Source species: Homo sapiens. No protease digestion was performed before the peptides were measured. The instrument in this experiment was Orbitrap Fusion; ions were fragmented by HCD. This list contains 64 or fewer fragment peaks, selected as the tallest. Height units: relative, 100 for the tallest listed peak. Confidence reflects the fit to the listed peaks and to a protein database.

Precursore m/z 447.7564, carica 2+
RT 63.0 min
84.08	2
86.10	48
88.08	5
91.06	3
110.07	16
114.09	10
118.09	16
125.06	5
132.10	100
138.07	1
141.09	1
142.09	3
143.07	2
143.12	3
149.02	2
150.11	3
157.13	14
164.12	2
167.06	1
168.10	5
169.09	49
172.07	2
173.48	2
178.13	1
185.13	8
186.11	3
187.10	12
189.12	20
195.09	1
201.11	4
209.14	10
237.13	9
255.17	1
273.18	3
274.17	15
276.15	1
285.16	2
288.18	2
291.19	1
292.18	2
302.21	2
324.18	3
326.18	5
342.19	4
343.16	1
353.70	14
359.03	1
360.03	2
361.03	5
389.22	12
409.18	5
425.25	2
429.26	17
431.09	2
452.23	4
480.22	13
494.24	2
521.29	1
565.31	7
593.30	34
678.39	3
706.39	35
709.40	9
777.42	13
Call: HVGDAILAV (very strong, 99%)
Error: +1.3 ppm | Bonds covered: 6 of 8 | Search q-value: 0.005 | Species: Homo sapiens
Annotated peaks:
y1	118.09
y2	189.12
y3	302.21
b2	237.13
b4	409.18
b5	480.22
b6	593.30
b7	706.39
b7²⁺	353.70
b8	777.42
b8²⁺	389.22
b3-H2O	276.15
a2	209.14
a5	452.23
a6	565.31
a7	678.39
internal AI-CO	157.13
internal AI	185.13
internal VGDA	343.16
imm(L/I)	86.10
imm(H)	110.07